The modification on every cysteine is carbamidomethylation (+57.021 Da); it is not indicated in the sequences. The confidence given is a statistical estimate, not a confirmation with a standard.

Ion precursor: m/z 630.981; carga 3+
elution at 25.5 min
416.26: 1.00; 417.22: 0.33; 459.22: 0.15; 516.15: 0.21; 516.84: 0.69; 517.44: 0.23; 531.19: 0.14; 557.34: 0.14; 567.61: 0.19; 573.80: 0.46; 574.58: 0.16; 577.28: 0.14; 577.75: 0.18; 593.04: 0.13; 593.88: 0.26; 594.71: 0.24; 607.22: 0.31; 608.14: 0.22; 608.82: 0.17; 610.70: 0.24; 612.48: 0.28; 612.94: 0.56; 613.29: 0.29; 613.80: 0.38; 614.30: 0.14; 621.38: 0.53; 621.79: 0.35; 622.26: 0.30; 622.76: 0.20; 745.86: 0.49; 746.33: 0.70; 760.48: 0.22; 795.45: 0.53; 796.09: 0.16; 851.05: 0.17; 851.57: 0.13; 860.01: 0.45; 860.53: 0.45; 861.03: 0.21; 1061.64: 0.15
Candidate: ATEVMRQEDAEDLQKK
Estimated probability: 90%
PTMs: none | Chemical formula: C77H131N23O30S | Theoretical neutral mass: 1889.9153 Da | Intensity explained: 30% | Observed mass: 1889.921 Da | Order not fixed by the main ion series: A1-T2, M5-D9, E11-K16
Fragment ions:
* 416.26 = y7 2+
* 557.34 = b10-H2O 2+
* 573.80 = y14 3+
* 746.33 = y12 2+
* 760.48 = y6
* 795.45 = y13 2+
* 851.05 = y14-H2O 2+
* 860.01 = y14 2+

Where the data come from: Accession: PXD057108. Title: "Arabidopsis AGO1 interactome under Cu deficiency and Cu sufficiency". The sample was sourced from Arabidopsis thaliana. Seedlings grown 12 days on Cu-sufficient or Cu-deficient plates; TST-AGO1 complexes purified on Strep-Tactin XT; short SDS-PAGE, in-gel trypsin digestion, C18 desalting; nanoLC C18 60 min gradient, Orbitrap Fusion positive DDA Top50 with CID ion-trap MS/MS. Sample conditions: strain: Col-0; material: seedlings; time: 12 days growth; extract: Strep-Tactin affinity purification of TST-AGO1 complexes. Digested with trypsin. Instrument used: Orbitrap Fusion. Fragmentation used: CID. Low-resolution MS/MS; allow 0.5 m/z on fragment masses.